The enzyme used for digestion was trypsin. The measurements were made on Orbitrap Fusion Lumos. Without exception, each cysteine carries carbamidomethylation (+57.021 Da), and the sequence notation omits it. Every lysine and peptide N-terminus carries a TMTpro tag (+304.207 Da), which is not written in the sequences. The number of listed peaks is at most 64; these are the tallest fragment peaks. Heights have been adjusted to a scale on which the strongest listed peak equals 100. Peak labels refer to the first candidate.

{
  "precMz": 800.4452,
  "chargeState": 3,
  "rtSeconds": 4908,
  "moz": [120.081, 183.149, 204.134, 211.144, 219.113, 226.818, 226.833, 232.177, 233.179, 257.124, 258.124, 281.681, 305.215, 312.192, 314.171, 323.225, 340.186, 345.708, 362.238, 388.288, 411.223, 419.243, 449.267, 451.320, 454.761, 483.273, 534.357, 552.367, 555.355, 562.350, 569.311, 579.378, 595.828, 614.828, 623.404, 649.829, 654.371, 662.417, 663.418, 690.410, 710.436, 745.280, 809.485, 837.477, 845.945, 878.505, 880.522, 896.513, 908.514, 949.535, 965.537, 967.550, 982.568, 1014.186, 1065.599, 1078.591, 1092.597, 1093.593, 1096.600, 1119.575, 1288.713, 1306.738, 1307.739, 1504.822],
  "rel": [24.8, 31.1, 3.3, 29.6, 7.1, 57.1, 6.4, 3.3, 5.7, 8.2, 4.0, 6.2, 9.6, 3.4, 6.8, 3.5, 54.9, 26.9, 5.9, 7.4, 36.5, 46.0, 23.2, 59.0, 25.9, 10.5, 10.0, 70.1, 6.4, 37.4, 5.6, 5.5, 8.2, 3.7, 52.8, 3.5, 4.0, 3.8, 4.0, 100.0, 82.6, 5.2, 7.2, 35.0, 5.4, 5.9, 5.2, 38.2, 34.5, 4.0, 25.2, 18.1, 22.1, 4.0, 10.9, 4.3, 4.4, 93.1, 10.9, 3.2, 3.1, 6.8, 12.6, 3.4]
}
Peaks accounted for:
| m/z | ion |
|---|---|
| 120.08 | imm(F) |
| 183.15 | internal PL-CO |
| 211.14 | internal PL |
| 219.11 | internal FA |
| 257.12 | internal AGQ |
| 258.12 | internal AW |
| 305.22 | intact tag |
| 314.17 | internal LEA |
| 340.19 | internal PLE |
| 362.24 | b1 |
| 411.22 | internal PLEA |
| 449.27 | b2 |
| 451.32 | y1 |
| 534.36 | a3 |
| 552.37 | y2 |
| 562.35 | b3 |
| 623.40 | y3 |
| 662.42 | a4 |
| 690.41 | b4 |
| 710.44 | y4 |
| 809.49 | a5 |
| 837.48 | b5 |
| 878.51 | y5-H2O |
| 880.52 | a6 |
| 896.51 | y5 |
| 908.51 | b6 |
| 949.54 | y6-H2O |
| 965.54 | b7 |
| 967.55 | y6 |
| 1065.60 | a8 |
| 1078.59 | y7-H2O |
| 1093.59 | b8 |
| 1096.60 | y7 |
| 1288.71 | y9-H2O |
| 1306.74 | y9 |
Match: GSIQFAGQPLEAWSATK (99%)
Monoisotopic mass: 2398.3142 Da
Precursor error: -0.2 ppm
Bond coverage: 15 of 16
Precursor neutral mass: 2398.314 Da
Stretches of unproven order: P9-L10